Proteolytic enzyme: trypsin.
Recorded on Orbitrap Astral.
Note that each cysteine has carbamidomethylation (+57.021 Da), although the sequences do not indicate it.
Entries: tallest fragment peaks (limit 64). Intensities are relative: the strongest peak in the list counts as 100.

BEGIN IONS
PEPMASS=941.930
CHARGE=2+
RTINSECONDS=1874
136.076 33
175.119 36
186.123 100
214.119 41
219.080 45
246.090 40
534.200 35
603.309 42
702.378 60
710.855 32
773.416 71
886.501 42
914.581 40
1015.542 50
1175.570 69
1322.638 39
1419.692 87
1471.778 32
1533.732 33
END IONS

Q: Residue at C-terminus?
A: Arginine, symbol R.

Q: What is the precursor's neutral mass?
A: 1881.845 Da, calculated as (m/z − 1.00728) × 2.

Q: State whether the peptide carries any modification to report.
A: None to report.

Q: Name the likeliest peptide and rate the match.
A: MSMNPFCEIAVEEAVR
How sure: 90%

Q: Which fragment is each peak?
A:
mz,ion
175.119,y(1)
219.080,b(2)
246.090,internal-MN
534.200,internal-PFCE
603.309,y(5)
702.378,y(6)
773.416,y(7)
886.501,y(8)
1015.542,y(9)
1175.570,y(10)
1322.638,y(11)
1419.692,y(12)
1533.732,y(13)